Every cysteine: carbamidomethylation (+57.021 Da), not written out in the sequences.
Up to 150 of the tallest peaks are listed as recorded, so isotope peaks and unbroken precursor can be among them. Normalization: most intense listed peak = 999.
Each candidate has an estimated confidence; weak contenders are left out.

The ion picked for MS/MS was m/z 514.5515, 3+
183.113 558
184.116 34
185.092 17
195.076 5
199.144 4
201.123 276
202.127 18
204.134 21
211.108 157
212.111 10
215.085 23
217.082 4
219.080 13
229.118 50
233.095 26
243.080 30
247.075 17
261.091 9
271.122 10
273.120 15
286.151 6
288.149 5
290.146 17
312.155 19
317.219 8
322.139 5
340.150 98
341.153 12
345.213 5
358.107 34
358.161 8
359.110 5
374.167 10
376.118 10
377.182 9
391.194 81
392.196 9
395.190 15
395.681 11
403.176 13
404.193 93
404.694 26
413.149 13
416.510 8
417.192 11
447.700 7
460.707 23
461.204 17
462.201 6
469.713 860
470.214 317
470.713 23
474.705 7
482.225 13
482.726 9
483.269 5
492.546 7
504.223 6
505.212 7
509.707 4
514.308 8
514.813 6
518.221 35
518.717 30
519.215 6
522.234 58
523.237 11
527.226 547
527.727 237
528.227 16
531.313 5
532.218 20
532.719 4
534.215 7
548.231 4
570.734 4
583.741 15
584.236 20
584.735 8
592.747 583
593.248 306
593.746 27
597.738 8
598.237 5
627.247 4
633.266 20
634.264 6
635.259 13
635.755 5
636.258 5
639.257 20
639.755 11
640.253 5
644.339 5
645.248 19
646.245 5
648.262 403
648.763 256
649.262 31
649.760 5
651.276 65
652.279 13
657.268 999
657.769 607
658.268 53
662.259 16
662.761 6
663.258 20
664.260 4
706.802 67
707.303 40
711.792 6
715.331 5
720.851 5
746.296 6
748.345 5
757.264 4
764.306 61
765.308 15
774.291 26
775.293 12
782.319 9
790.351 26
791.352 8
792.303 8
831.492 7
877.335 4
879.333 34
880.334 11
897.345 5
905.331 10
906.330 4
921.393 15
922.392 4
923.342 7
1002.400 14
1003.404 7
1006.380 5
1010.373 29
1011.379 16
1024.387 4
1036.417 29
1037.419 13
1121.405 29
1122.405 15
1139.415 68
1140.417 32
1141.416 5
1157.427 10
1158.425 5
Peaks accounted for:
201.123,a2
202.127,a2 iso1
211.108,b2-H2O
212.111,b2-H2O iso1
215.085,int. MT-H2O
217.082,int. TD
219.080,int. MD-CO
229.118,b2
233.095,int. MT
243.080,int. EM-H2O
247.075,int. MD
261.091,int. EM
273.120,y2-NH3
286.151,int. RE
288.149,int. MR
290.146,y2
340.150,b3-H2O
341.153,b3-H2O iso1
358.107,int. EMD-H2O
358.161,b3
359.110,int. EMD-H2O iso1
374.167,y3-NH3
376.118,int. EMD
391.194,y3
392.196,y3 iso1
395.190,y6-H2O^2
395.681,y6-NH3^2
403.176,int. DMR
404.193,y6^2
404.694,y6^2 iso1
417.192,int. MRE
460.707,y7-H2O^2
461.204,y7-NH3^2
469.713,y7^2
470.214,y7^2 iso1
470.713,y7^2 iso2
504.223,y4-H2O
505.212,y4-NH3
518.221,y8-H2O^2
522.234,y4
523.237,y4 iso1
527.226,y8^2
527.727,y8^2 iso1
528.227,y8^2 iso2
532.218,int. DMRE
534.215,int. MDMR
548.231,int. MREM
583.741,y9-H2O^2
584.236,y9-NH3^2
584.735,y9-NH3^2 iso1
592.747,y9^2
593.248,y9^2 iso1
593.746,y9^2 iso2
633.266,y5-H2O
634.264,y5-H2O iso1
648.262,y10-H2O^2
648.763,y10-H2O^2 iso1
649.262,y10-H2O^2 iso2
649.760,y10-H2O^2 iso3
651.276,y5
652.279,y5 iso1
657.268,y10^2
657.769,y10^2 iso1
658.268,y10^2 iso2
706.802,y11^2
707.303,y11^2 iso1
790.351,y6-NH3
791.352,y6-NH3 iso1
921.393,y7-NH3
922.392,y7-NH3 iso1
1002.400,b8-H2O
1003.404,b8-H2O iso1
1036.417,y8-NH3
1037.419,y8-NH3 iso1
Putative peptide: EVEMDMREMTDR
P(correct): 99%
Next best: none
Mods: none | Precursor mass error: +0.4 ppm | Explained intensity: 83% | Bond coverage: 10 of 11 | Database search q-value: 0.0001 | Protein's organism: Chaetomium thermophilum | Precursor neutral mass: 1540.633 Da | Residues the ladder does not order: D11-R12

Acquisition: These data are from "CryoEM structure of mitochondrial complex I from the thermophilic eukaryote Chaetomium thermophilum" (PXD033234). Sample from Thermochaetoides thermophila. Sample conditions: material: purified mitochondrial complex I. The proteins underwent trypsin digestion. Tandem mass spectra were obtained on Orbitrap Fusion Lumos by means of HCD fragmentation.